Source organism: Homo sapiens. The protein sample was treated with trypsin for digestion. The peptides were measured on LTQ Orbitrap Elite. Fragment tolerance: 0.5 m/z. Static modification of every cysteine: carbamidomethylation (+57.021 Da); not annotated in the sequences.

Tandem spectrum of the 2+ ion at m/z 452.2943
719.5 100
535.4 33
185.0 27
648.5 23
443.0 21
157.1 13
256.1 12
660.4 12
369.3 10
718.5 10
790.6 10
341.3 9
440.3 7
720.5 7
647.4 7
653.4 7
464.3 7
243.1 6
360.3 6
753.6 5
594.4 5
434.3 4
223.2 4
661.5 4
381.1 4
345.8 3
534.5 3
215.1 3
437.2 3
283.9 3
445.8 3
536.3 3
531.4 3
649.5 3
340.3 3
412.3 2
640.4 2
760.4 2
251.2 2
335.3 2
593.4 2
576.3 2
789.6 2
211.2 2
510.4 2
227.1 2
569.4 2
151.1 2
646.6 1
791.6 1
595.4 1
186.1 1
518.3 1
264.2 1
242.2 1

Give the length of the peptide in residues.
It contains 9 residues.

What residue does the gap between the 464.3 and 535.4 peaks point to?
It works out to 71.1, which fits alanine (A) (residue mass 71.0).

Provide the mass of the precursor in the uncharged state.
902.574 Da, calculated as (m/z − 1.00728) × 2.

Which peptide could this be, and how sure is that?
{"LAALAEALK(+4.03)": "99%"}

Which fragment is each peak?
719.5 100 [y_7]
535.4 33 [y_5]
185.0 27 [b_2]
648.5 23 [y_6]
443.0 21 [?]
157.1 13 [a_2]
256.1 12 [b_3]
660.4 12 [?]
369.3 10 [b_4]
718.5 10 [?]
790.6 10 [y_8]
341.3 9 [a_4]
440.3 7 [b_5]
720.5 7 [y_7 isotope]
647.4 7 [?]
653.4 7 [?]
464.3 7 [y_4]
243.1 6 [?]
360.3 6 [y_7²⁺]
753.6 5 [b_8]
594.4 5 [?]
434.3 4 [?]
223.2 4 [?]
661.5 4 [?]
381.1 4 [?]
345.8 3 [?]
534.5 3 [?]
215.1 3 [?]
437.2 3 [?]
283.9 3 [?]
445.8 3 [?]
536.3 3 [y_5 isotope]
531.4 3 [?]
649.5 3 [y_6 isotope]
340.3 3 [?]
412.3 2 [a_5]
640.4 2 [b_7]
760.4 2 [?]
251.2 2 [?]
335.3 2 [y_3]
593.4 2 [?]
576.3 2 [?]
789.6 2 [?]
211.2 2 [?]
510.4 2 [?]
227.1 2 [?]
569.4 2 [b_6]
151.1 2 [?]
646.6 1 [?]
791.6 1 [y_8 isotope]
595.4 1 [?]
186.1 1 [?]
518.3 1 [?]
264.2 1 [?]
242.2 1 [?]

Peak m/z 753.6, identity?
The peak at m/z 753.6 is assigned to b_8, which represents the first 8 residues (LAALAEAL), charge 1+.

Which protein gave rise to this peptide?
Protein SHQ1 homolog (SHQ1, Q6PI26), residues 398 to 406.

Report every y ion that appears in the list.
y3, y4, y5, y6, y7 and y8.